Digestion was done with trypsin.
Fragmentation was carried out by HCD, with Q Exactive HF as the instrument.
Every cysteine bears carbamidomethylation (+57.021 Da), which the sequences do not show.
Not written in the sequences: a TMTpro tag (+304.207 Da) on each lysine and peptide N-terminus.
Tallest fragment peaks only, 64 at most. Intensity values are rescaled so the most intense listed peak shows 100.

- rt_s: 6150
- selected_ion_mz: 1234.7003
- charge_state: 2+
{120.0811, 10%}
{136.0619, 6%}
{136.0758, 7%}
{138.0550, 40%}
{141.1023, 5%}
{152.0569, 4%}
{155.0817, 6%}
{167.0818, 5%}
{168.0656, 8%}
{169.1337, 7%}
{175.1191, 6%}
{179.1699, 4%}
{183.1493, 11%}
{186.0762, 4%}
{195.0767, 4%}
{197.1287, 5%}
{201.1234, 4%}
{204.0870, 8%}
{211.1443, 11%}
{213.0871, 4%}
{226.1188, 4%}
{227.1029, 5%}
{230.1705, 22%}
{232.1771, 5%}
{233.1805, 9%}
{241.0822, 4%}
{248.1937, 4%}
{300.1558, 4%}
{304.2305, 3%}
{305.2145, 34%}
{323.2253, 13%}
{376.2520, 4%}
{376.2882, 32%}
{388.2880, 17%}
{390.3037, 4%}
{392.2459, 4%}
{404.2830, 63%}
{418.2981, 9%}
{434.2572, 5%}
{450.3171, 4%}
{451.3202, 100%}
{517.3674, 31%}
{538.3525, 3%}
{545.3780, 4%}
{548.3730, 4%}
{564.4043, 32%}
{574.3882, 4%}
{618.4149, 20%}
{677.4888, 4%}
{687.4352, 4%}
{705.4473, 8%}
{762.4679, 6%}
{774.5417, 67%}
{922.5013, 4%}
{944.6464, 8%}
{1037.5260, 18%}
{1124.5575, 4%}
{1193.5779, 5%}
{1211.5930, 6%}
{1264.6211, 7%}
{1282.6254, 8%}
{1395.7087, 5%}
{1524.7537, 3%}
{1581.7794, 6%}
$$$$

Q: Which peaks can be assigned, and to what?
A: 183.1493: int(LP-CO), 211.1443: int(LP), 300.1558: int(LEG), 305.2145: intact tag, 376.2882: a1, 404.2830: b1, 451.3202: y1, 517.3674: b2, 564.4043: y2, 618.4149: b3, 677.4888: y3, 687.4352: b4-H2O, 705.4473: b4, 762.4679: b5, 774.5417: y4, 922.5013: b6, 944.6464: y6, 1037.5260: b7, 1124.5575: b8, 1193.5779: b9-H2O, 1211.5930: b9, 1264.6211: b10-H2O, 1282.6254: b10, 1395.7087: b11, 1524.7537: b12, 1581.7794: b13

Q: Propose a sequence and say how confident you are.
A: VLTSGCDSSALEGLPLIK, 0.99